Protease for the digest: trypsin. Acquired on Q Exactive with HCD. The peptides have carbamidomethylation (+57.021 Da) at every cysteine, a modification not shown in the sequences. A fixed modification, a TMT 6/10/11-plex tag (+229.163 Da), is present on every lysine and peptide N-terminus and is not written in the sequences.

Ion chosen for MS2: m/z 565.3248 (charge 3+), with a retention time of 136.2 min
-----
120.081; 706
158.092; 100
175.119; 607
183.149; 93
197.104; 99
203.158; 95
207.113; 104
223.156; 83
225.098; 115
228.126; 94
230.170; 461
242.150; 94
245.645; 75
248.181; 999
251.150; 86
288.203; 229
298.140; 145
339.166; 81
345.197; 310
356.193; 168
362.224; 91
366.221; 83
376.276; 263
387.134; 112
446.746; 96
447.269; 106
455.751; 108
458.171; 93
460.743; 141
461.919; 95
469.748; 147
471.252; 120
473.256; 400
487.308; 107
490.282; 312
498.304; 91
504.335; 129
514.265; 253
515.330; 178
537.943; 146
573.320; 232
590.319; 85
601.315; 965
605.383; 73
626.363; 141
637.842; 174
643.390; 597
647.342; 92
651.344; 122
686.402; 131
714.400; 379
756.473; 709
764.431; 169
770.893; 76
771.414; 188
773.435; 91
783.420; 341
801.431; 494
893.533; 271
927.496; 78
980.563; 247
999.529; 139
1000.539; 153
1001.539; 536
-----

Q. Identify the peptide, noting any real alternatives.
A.
#1 DQQLSHLQNLIR (99%)

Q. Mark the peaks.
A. 158.092: y1-NH3; 175.119: y1; 197.104: int. SH-CO; 223.156: int. HL-CO; 225.098: int. SH; 230.170: tag ion; 242.150: int. QL; 251.150: int. HL; 288.203: y2; 345.197: b1; 356.193: int. LQN; 447.269: y7 2+; 460.743: b6-H2O 2+; 469.748: b6 2+; 473.256: b2; 498.304: y4-NH3; 515.330: y4; 573.320: a3; 590.319: b8 2+; 601.315: b3; 626.363: y5-NH3; 643.390: y5; 647.342: b9 2+; 686.402: a4; 714.400: b4; 756.473: y6; 773.435: a5; 783.420: b5-H2O; 801.431: b5; 893.533: y7; 980.563: y8

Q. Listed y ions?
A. y1, y2, y4, y5, y6, y7 and y8.

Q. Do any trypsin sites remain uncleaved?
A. Count: 0.